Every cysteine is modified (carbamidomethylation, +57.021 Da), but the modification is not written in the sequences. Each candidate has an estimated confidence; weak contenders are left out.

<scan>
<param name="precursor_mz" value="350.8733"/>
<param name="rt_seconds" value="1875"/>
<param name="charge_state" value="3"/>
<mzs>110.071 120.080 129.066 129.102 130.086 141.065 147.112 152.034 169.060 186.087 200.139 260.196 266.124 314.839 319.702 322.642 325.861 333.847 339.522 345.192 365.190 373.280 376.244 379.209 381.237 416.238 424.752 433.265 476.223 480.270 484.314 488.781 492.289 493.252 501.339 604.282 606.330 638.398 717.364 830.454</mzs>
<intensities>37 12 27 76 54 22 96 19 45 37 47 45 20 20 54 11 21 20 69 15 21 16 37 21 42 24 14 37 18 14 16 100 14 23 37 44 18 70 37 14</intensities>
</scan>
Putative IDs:
1. GQNLHQILK [0.99]
Molecular formula: C46H79N15O13; Theoretical neutral mass: 1049.5982 Da; Precursor error: -0.1 ppm; Share of listed intensity explained: 64%; Bonds covered: 7 of 8; Protein: Focadhesin (FOCAD, Q5VW36)
Fragment matches: 110.071 immonium H, 129.102 y1-H2O, 130.086 y1-NH3, 147.112 y1, 169.060 b2-NH3, 186.087 b2, 260.196 y2, 266.124 int(HQ), 319.702 y5++, 365.190 int(NLH), 373.280 y3, 376.244 y6++, 379.209 int(LHQ), 424.752 y7-NH3++, 433.265 y7++, 484.314 y4-NH3, 488.781 y8-NH3++, 492.289 int(LHQI), 493.252 int(QNLH), 501.339 y4, 638.398 y5

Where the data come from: Sample organism: Homo sapiens. The peptides result from digestion with trypsin. Method used for fragmentation: HCD.